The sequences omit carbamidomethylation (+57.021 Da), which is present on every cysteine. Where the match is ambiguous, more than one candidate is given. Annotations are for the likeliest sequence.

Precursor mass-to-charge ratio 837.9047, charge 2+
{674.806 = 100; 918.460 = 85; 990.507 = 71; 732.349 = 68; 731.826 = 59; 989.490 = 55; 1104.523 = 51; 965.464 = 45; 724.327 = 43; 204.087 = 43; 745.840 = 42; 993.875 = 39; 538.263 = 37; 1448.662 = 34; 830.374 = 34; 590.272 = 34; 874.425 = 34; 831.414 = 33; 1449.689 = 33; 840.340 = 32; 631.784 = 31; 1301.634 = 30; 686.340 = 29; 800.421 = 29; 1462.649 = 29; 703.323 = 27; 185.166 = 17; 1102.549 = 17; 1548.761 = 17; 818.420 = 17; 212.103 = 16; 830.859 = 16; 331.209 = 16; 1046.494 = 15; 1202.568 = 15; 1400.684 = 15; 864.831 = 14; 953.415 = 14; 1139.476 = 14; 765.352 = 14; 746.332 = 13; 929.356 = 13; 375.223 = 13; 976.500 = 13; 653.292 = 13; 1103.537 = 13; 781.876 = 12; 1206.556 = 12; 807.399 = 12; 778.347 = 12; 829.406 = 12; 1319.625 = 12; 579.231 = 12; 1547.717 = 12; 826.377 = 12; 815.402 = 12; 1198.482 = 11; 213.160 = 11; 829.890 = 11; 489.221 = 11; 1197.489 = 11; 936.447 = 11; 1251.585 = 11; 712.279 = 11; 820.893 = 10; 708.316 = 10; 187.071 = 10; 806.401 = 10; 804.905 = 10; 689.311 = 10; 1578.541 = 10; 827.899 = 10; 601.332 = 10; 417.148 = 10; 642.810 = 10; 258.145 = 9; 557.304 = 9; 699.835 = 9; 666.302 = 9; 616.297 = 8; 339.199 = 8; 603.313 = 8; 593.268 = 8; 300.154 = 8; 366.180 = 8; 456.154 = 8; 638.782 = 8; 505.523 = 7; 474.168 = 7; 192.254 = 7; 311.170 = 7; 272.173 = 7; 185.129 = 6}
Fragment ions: 185.166 is a2; 212.103 is int(GGP); 213.160 is b2; 258.145 is int(ASV); 311.170 is int(VGGP); 331.209 is y3; 603.313 is y5; 642.810 is y12-CH4SO²⁺; 666.302 is y12-NH3²⁺; 674.806 is y12²⁺; 703.323 is y13²⁺; 731.826 is y14²⁺; 732.349 is y6; 826.377 is b9-H2O; 829.406 is p-NH3²⁺; 831.414 is y7; 918.460 is y8; 989.490 is y9; 1104.523 is y10; 1462.649 is y14
Match: LVGGPM(ox)DASVEE(me)EGVR
Confidence: weak, 45%
Other contenders: LVGGPM(ox)DASVEEE(me)GVR [weak, 40%]
The doubt is over which residue is modified.
Protein: Cystatin-C (CST3, P01034); Position in protein: 35-50; Organism: Homo sapiens

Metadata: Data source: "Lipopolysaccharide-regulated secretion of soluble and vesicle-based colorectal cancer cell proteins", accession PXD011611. Sample species: Homo sapiens. Sample conditions: health: colorectal cancer. Proteolytic enzyme: trypsin. For these measurements the instrument was Q Exactive and fragmentation was done by HCD.